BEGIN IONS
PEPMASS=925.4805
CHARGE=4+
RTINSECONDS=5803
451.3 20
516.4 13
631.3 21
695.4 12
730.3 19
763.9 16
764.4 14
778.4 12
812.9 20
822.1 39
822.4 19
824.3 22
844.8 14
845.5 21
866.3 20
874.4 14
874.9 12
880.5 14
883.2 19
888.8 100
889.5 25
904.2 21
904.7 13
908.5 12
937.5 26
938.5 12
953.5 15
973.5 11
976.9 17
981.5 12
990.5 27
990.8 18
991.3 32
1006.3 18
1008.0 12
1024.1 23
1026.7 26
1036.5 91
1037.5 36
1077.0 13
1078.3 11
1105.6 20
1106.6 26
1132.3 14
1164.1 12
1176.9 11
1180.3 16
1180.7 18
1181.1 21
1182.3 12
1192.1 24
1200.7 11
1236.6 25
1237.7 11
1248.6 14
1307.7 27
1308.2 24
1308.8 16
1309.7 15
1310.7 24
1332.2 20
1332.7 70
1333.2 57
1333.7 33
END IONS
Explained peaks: 451.3 = y(1), 695.4 = b(4) or y(9)++, 824.3 = b(5), 880.5 = y(12)++, 888.8 = y(20)+++, 937.5 = b(6), 938.5 = b(6) isotope, 1006.3 = b(16)++, 1026.7 = y(14)++, 1036.5 = b(7), 1037.5 = b(7) isotope, 1077.0 = y(15)++, 1105.6 = a(8), 1332.2 = y(20)++, 1332.7 = y(8)
Leading candidate: (+304.21)-DSTSELVPIATQTYEAWLGHEYLHAMK(+304.21), 90%
Mods: a TMTpro tag on the N-terminus and a TMTpro tag on K27
Chemical formula: C155[13C]14H258N36[15N]4O50S
Calculated monoisotopic mass: 3697.8947 Da
Mass error: -0.5 ppm
Intensity explained: 35%
Bonds covered: 9 of 26
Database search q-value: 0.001
Precursor neutral mass: 3697.893 Da

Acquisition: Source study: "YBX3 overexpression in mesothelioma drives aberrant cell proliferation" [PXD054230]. The biological source of the sample is Homo sapiens. Recorded for this sample: material: cultured cells; mixed conditions: mesothelioma patient-derived cell lines 7T, 8T, 13T and healthy primary control cells. The digesting enzyme was trypsin. Acquired on Orbitrap Fusion Lumos with CID. Expect fragment mass errors of up to 0.5 m/z.